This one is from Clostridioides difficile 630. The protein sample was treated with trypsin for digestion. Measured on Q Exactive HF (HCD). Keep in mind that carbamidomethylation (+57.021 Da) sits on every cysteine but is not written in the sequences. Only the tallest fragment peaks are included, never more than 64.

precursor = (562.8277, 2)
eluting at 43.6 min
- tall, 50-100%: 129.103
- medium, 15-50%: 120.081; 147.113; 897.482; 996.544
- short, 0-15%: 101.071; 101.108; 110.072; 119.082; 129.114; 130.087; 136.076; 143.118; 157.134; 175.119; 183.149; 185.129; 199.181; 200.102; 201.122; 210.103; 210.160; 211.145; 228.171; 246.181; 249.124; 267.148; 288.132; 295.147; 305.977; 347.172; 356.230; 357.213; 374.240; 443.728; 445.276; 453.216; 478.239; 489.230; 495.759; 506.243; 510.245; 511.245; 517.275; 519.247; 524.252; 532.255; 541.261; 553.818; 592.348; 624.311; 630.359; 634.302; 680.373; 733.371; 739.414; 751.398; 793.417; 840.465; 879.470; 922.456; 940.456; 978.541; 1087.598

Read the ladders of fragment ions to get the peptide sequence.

The precursor sits at m/z 562.8277 with charge 2+, so the neutral mass is 1123.641 Da.

y ions in order from the C-terminus, measured from water plus a proton (19.018):
y1 147.113: +128.095 = K
y2 246.181: +99.068 = V
y3 374.240: +128.059 = Q
y4 445.276: +71.036 = A
y5 592.348: +147.072 = F
y6 739.414: +147.066 = F
y7 840.465: +101.051 = T
y8 897.482: +57.017 = G
y9 996.544: +99.062 = V
What is left from the last y ion to MH+: 128.10 = K

Reading from the N-terminal end, the b series starts at a proton (1.007):
b2 228.171: +227.164 = a mass that would fit K + V
b? 680.373: +452.202 = an unread stretch
b? 879.470: +199.097 = a mass that would fit A + Q
b? 978.541: +99.071 = V
Interval from the last b ion to the full peptide (MH+ less H2O): 128.10 = K

The assignment is KVGTFFAQVK, and calculation gives its mass as 1123.639 Da.

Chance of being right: 0.99
Marked peaks: 147.113 is y1, 246.181 is y2, 374.240 is y3, 445.276 is y4, 592.348 is y5, 739.414 is y6, 840.465 is y7, 897.482 is y8, 996.544 is y9, 228.171 is b2, 680.373 is b6, 879.470 is b8, 978.541 is b9, 129.103 is y1-H2O, 130.087 is y1-NH3, 356.230 is y3-H2O, 357.213 is y3-NH3, 210.160 is b2-H2O, 211.145 is b2-NH3, 101.108 is a1, 553.818 is precursor-H2O^2+, 347.172 is internal FAQ, 453.216 is internal GTFF, 101.071 is imm(Q), 120.081 is imm(F)